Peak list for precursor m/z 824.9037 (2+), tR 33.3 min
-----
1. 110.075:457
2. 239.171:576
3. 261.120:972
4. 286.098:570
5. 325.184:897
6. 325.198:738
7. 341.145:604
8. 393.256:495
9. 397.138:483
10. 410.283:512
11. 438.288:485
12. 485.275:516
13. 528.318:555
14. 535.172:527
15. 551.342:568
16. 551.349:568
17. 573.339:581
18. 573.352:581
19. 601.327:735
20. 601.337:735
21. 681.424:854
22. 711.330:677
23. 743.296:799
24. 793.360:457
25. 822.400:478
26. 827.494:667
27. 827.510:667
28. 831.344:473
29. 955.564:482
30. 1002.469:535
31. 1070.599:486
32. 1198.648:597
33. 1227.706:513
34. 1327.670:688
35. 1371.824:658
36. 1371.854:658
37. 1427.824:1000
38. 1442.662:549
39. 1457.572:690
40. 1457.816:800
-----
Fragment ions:
m/z 261.120: b(2) +YP
m/z 601.337: b(5) +INI
m/z 827.510: b(7) +LI
m/z 955.564: b(8) +Q
m/z 1070.599: b(9) +D
m/z 1198.648: b(10) +Q
m/z 1327.670: b(11) +E
m/z 573.339: a(5)
Likeliest peptide: YPINILIQDQEDST - confident, 99%
Formula: C72H113N17O27 | Calculated mass: 1647.7992 Da | Error: -3.8 ppm | Bond coverage: 7 of 13 | Protein match: Integrin alpha-L (ITGAL, P20701) | Protein positions: 921-934 | Residues whose order the peaks leave open: Y1-P2, I3-I5, D12-T14

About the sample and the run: Source organism: Homo sapiens. Experimental condition: run type: fraction series; strain: IHW09084; material: HLA-homozygous B lymphoblastoid cells; medium: RPMI with 15% fetal bovine serum and sodium pyruvate; extract: HLA-DQ-bound peptides (SPVL3 antibody affinity eluate); fraction: RP-HPLC fraction 24. Undigested sample; no protease applied. Data acquired on TripleTOF 5600.